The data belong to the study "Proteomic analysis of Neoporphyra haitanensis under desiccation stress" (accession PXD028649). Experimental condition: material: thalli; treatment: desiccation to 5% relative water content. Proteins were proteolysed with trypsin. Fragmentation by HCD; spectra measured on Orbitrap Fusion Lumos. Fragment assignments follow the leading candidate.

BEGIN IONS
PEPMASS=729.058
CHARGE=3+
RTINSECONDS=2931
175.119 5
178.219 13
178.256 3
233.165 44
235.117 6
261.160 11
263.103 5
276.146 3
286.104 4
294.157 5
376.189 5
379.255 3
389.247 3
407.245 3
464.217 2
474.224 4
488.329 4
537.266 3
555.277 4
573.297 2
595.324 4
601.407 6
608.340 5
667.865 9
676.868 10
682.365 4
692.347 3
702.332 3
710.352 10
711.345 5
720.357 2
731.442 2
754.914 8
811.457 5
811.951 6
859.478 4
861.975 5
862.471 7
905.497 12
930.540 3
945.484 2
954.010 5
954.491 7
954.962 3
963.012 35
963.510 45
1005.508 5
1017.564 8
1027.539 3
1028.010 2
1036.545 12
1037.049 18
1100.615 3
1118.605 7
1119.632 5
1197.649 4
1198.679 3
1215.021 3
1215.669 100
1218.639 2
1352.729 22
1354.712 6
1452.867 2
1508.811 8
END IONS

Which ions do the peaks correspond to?
y11 (1215.669), y18^2 isotope (963.510), a2 (233.165), y18^2 (963.012), y12 (1352.729), y19^2 isotope (1037.049), y19^2 (1036.545), y17^2 (905.497), b2 (261.160), y12^2 (676.868), y12-H2O^2 (667.865), y9 (1017.564), y14 (1508.811), y14^2 (754.914), y10 (1118.605), y18-NH3^2 (954.491), y16^2 isotope (862.471), y5 (601.407), y15^2 (811.457), y16^2 (861.975), internal GVH (294.157), b3 (376.189), y11^2 (608.340), y18-H2O^2 (954.010), y1 (175.119), internal FD (263.103), y11-H2O (1197.649), y4 (488.329), y8 (930.540), y19-H2O^2 (1027.539), y10-H2O (1100.615), internal IGVH (407.245)

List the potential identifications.
LFDSTIGVHPTSAEELVTLR (prob. 0.99)

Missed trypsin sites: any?
Missed cleavages: none.

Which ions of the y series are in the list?
y1, y4, y5, y8, y9, y10, y11, y12, y14, y15, y16, y17, y18 and y19.

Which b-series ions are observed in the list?
b2 and b3.